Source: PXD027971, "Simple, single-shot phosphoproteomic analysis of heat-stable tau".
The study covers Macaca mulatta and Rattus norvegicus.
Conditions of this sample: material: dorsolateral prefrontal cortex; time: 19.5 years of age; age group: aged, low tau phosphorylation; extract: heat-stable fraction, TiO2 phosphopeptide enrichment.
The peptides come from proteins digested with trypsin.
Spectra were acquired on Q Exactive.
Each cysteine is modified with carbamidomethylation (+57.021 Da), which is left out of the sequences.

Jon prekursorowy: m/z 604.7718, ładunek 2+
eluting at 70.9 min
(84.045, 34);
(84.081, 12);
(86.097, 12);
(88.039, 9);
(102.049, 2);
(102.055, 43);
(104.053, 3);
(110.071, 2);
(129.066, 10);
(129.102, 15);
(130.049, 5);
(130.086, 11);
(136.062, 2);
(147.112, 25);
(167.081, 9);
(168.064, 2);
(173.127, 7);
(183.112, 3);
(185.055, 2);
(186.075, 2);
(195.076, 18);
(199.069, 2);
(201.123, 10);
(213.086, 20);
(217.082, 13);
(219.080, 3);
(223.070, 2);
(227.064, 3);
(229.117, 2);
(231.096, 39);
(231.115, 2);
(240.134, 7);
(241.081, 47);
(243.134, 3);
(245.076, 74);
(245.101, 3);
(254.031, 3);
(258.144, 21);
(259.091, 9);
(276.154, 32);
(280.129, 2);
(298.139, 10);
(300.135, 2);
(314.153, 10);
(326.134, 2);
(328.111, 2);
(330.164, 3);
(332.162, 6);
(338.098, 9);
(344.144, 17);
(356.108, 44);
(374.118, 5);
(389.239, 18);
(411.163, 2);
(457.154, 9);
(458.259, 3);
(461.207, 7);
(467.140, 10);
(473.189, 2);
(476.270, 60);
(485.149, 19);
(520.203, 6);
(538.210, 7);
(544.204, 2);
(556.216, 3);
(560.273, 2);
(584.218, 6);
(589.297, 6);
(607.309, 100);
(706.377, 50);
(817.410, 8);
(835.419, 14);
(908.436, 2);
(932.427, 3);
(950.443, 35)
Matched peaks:
  147.112 y1 +K
  276.154 y2 +E
  389.239 y3 +L
  476.270 y4 +S
  607.309 y5 +M
  706.377 y6 +V
  835.419 y7 +E
  950.443 y8 +D
  259.091 b2 +EE
  374.118 b3 +D
  129.102 y1-H2O
  130.086 y1-NH3
  258.144 y2-H2O
  458.259 y4-H2O
  589.297 y5-H2O
  817.410 y7-H2O
  932.427 y8-H2O
  241.081 b2-H2O
  356.108 b3-H2O
  485.149 b4-H2O
  584.218 b5-H2O
  102.055 a1
  231.096 a2
  173.127 int. SL-CO
  183.112 int. SL-H2O
  201.123 int. SL
  217.082 int. ED-CO
  219.080 int. MS
  227.064 int. ED-H2O
  229.117 int. EV
  231.115 int. VM
  243.134 int. LE
  245.076 int. ED
  314.153 int. MSL-H2O
  326.134 int. DEV-H2O
  330.164 int. SLE
  332.162 int. MSL
  344.144 int. DEV
  461.207 int. MSLE
  473.189 int. EDEV
  84.045 E-H2O immonium
  84.081 K-NH3 immonium
  86.097 L/I immonium
  88.039 D immonium
  104.053 M immonium
Call: EEDEVMSLEK
Confidence: 0.99
Modifications: none
Molecular formula: C49H81N11O22S
Theoretical neutral mass: 1207.5278 Da
Precursor error: +1.0 ppm
Matched intensity: 84%
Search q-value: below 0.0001
Neutral mass: 1207.529 Da
Stretches of unproven order: none